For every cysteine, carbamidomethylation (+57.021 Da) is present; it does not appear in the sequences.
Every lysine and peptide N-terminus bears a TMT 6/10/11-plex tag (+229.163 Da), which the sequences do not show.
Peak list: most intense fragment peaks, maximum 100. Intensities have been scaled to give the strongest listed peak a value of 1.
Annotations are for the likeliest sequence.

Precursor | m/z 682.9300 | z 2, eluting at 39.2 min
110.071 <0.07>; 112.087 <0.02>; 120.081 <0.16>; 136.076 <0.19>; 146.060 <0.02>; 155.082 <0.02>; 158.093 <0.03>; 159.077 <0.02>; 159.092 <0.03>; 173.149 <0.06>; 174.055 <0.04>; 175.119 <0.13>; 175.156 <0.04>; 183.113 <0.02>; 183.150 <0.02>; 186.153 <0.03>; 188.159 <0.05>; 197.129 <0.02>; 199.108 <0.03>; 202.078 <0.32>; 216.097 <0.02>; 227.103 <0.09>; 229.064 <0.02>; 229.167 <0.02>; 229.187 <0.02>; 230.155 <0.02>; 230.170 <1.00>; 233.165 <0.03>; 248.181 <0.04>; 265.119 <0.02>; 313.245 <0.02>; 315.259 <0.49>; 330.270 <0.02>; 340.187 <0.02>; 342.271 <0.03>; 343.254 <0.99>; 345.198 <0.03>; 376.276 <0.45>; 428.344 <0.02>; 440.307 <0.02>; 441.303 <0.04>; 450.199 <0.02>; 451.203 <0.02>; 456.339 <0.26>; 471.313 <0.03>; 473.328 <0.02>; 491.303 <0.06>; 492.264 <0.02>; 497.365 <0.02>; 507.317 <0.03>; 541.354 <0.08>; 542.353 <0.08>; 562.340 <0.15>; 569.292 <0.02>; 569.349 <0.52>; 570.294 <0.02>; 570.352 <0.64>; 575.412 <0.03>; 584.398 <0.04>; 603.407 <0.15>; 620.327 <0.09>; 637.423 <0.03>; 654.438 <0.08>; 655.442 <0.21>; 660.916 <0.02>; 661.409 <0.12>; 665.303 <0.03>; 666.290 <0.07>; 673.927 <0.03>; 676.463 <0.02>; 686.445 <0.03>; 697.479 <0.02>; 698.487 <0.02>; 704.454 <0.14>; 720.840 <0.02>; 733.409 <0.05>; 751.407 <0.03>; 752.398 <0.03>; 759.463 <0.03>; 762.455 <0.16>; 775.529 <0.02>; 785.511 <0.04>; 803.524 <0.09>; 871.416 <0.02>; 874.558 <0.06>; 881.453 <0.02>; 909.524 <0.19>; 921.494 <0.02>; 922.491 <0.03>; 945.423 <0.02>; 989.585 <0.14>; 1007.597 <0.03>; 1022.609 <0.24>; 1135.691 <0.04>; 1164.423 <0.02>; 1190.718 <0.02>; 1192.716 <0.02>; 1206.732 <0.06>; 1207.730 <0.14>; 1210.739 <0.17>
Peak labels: [(376.28, "y1 +K"), (491.30, "y2 +D"), (562.34, "y3 +A"), (661.41, "y4 +V"), (762.46, "y5 +T"), (909.52, "y6 +F"), (1022.61, "y7 +L"), (343.25, "b1 +I"), (456.34, "b2 +L"), (603.41, "b3 +F"), (704.45, "b4 +T"), (803.52, "b5 +V"), (874.56, "b6 +A"), (989.59, "b7 +D"), (686.45, "b4-H2O"), (785.51, "b5-H2O"), (315.26, "a1"), (428.34, "a2"), (575.41, "a3"), (676.46, "a4"), (775.53, "a5"), (673.93, "parent-H2O^2"), (120.08, "imm F"), (230.17, "intact tag")]
Candidates:
  ILFTVADK	very strong
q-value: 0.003
Specificity: one end was not made by the enzyme
Order taken from the database: none

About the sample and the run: The sample comes from Chryseobacterium sp. P567. Recorded for this sample: strain: WX1; material: cells; time: 24 h; medium: doxycycline degradation medium. The peptides come from proteins digested with trypsin. Recorded with HCD fragmentation (instrument: Orbitrap Exploris 480).